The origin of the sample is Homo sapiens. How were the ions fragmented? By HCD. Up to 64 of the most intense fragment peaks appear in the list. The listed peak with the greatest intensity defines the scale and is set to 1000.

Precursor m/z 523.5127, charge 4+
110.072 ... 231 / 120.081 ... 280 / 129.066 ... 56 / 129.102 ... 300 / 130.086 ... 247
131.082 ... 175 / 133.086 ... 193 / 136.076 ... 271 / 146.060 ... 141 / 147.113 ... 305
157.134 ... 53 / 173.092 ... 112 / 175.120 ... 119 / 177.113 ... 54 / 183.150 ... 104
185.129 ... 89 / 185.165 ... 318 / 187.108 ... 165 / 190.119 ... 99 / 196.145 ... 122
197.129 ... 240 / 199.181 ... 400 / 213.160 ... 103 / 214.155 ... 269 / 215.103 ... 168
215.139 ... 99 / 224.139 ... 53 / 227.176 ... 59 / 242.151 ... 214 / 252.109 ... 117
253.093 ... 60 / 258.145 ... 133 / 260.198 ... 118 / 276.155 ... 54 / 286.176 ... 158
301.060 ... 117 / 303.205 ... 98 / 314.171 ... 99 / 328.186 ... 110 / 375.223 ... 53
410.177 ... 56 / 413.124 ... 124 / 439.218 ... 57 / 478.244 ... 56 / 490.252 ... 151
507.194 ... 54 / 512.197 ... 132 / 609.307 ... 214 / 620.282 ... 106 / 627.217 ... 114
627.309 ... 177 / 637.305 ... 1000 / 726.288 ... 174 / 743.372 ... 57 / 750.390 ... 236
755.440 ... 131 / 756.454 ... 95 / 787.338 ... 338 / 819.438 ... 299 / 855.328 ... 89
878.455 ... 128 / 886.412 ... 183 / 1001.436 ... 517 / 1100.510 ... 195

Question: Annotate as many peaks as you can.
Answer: 110.072 -> imm H; 129.102 -> y1-H2O; 130.086 -> y1-NH3; 131.082 -> a2; 147.113 -> y1; 185.165 -> internal IV-CO; 187.108 -> internal VD-CO; 199.181 -> internal IL-CO; 213.160 -> internal IV; 214.155 -> internal LQ-CO; 215.103 -> internal VD; 227.176 -> internal IL; 242.151 -> internal LQ; 252.109 -> internal NH; 253.093 -> internal HD; 258.145 -> y2-H2O; 276.155 -> y2; 314.171 -> internal VDV; 328.186 -> internal IVD; 375.223 -> y3; 410.177 -> b4; 413.124 -> internal C(cam)HD; 490.252 -> y4; 507.194 -> b5-NH3; 609.307 -> y5-H2O; 620.282 -> b6-NH3; 627.309 -> y5; 637.305 -> b6; 750.390 -> b7; 787.338 -> y6; 878.455 -> b8; 886.412 -> y7; 1001.436 -> y8; 1100.510 -> y9

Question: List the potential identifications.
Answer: SANHNILQIVDVC(cam)HDVEK
Est. probability: 0.99

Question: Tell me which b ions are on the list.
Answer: b4, b6, b7 and b8.

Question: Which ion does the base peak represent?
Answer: For m/z 637.305, the assignment is b6: the first 6 residues (SANHNI), charge 1+.